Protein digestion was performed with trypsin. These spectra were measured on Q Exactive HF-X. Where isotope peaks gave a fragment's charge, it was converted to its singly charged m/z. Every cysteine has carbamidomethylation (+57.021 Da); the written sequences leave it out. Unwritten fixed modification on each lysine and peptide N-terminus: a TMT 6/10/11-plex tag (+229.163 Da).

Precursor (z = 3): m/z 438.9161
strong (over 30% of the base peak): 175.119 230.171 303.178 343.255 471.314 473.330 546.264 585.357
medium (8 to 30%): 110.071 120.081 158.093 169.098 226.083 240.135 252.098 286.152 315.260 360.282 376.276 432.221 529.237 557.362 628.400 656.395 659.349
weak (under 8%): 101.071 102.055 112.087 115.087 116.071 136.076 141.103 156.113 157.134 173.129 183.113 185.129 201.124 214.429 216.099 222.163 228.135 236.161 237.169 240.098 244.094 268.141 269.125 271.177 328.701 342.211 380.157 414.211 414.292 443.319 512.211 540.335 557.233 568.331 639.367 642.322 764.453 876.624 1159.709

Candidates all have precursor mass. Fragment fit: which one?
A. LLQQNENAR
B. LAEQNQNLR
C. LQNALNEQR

LQNALNEQR, choice C. Matched fragment ions of the b and y series: 2 for A, 3 for B and 9 for C.

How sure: 99%
Assigned peaks:
585.357  b3
471.314  b2
343.255  b1
546.264  y4
230.171  whole tag
303.178  y2
175.119  y1
659.349  y5
656.395  b4
557.362  a3
529.237  y4-NH3
628.400  a4
315.260  a1
286.152  y2-NH3
158.093  y1-NH3
226.083  int. NE-H2O
432.221  y3
443.319  a2
244.094  int. NE
101.071  imm(Q)
157.134  int. AL-CO
112.087  imm(R-NH3)
216.099  int. NE-CO
414.211  y3-H2O
642.322  y5-NH3
568.331  b3-NH3
102.055  imm(E)
228.135  int. LN
639.367  b4-NH3
185.129  int. AL